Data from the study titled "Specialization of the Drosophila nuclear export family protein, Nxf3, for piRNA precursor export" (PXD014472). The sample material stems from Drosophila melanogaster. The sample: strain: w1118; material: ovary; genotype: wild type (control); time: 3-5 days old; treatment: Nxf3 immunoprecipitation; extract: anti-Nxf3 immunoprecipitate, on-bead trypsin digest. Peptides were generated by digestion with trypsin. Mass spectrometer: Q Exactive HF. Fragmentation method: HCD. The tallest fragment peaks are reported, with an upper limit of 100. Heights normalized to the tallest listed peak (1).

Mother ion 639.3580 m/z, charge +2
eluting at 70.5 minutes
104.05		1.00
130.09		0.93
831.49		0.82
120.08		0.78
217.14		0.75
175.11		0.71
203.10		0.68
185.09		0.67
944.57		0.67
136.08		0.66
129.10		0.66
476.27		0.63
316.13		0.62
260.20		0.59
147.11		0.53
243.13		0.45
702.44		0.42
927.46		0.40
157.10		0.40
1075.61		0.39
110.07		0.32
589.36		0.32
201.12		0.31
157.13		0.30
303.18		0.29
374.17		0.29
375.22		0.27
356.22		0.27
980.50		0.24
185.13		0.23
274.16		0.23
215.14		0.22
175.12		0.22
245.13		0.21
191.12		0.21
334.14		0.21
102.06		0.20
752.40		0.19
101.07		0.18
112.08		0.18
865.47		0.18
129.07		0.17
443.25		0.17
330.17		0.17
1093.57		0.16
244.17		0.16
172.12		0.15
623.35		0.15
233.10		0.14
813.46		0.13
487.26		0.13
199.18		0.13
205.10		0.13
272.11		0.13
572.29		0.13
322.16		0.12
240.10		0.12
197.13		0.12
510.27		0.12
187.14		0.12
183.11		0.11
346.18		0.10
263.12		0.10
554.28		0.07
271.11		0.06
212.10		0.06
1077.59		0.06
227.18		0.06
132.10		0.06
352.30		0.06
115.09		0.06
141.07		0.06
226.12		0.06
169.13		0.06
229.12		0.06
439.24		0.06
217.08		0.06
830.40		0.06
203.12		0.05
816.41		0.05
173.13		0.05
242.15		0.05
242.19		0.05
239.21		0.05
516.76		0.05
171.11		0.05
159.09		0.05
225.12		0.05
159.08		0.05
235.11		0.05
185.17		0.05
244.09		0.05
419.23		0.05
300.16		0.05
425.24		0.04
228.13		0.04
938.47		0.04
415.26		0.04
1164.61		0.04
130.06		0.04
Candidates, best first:
#1 TTMIELITDLK, 99%
Mods: none | Theoretical neutral mass: 1276.6948 Da | Explained intensity: 63% | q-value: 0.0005 | Observed mass: 1276.701 Da
Annotated peaks: 102.06 is imm E; 104.05 is imm M; 129.10 is y1-H2O; 130.09 is y1-NH3; 147.11 is y1; 175.11 is a2; 185.09 is b2-H2O; 187.14 is int. IT-CO; 197.13 is int. IT-H2O; 199.18 is int. LI-CO; 201.12 is int. DL-CO; 203.10 is b2; 205.10 is int. TM-CO; 215.14 is int. IT; 217.08 is int. TD; 217.14 is int. MI-CO; 225.12 is int. IE-H2O; 227.18 is int. LI; 229.12 is int. DL; 233.10 is int. TM; 242.19 is y2-H2O; 243.13 is int. IE; 245.13 is int. MI; 260.20 is y2; 316.13 is b3-H2O; 330.17 is int. ITD; 334.14 is b3; 346.18 is int. TMI; 356.22 is int. IEL; 374.17 is int. MIE; 375.22 is y3; 443.25 is int. LITD; 476.27 is y4; 487.26 is int. MIEL; 589.36 is y5; 702.44 is y6; 831.49 is y7; 944.57 is y8; 1075.61 is y9